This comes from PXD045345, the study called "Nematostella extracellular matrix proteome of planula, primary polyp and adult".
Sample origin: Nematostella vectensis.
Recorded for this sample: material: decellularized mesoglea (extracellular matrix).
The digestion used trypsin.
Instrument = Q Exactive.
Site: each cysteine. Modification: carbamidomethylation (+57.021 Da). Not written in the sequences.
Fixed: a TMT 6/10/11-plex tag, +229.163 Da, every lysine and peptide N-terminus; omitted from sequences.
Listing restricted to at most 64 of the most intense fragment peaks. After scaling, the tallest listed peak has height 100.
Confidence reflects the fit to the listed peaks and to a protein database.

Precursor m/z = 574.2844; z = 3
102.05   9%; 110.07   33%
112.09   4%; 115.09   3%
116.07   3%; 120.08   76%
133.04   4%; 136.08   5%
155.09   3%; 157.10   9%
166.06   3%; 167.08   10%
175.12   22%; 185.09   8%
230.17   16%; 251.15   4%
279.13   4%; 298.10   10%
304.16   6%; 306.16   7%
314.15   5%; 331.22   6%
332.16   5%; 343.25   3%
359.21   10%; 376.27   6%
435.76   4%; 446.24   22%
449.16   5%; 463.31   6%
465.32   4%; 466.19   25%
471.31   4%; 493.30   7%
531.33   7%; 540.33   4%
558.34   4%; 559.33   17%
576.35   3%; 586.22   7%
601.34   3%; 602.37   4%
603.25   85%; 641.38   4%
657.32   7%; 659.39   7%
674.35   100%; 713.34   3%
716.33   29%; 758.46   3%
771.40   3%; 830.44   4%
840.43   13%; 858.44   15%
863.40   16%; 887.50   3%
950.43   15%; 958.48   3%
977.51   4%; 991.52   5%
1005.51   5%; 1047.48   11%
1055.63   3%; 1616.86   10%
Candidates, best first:
  ESLDPSFIHCMR [0.99]
Precursor error: +2.2 ppm
Explained intensity: 83%
Taxon: Nematostella vectensis
Observed mass: 1719.831 Da
Order not fixed by the main ion series: none
Assignments: 674.35 is b4; 603.25 is y4; 120.08 is immonium F; 110.07 is immonium H; 716.33 is y5; 466.19 is y3; 446.24 is b2; 175.12 is y1; 559.33 is b3; 863.40 is y6; 230.17 is tag ion; 950.43 is y7; 858.44 is b6; 840.43 is b6-H2O; 1047.48 is y8; 359.21 is b1; 167.08 is int PS-H2O; 298.10 is int HC; 157.10 is int PS-CO; 102.05 is immonium E; 185.09 is int PS; 306.16 is y2; 586.22 is y4-NH3; 531.33 is a3; 331.22 is a1; 332.16 is int PSF; 314.15 is int PSF-H2O; 449.16 is y3-NH3; 1005.51 is b7; 112.09 is immonium R-NH3; 977.51 is a7; 830.44 is a6; 251.15 is int IH; 133.04 is immonium C(cam); 771.40 is b5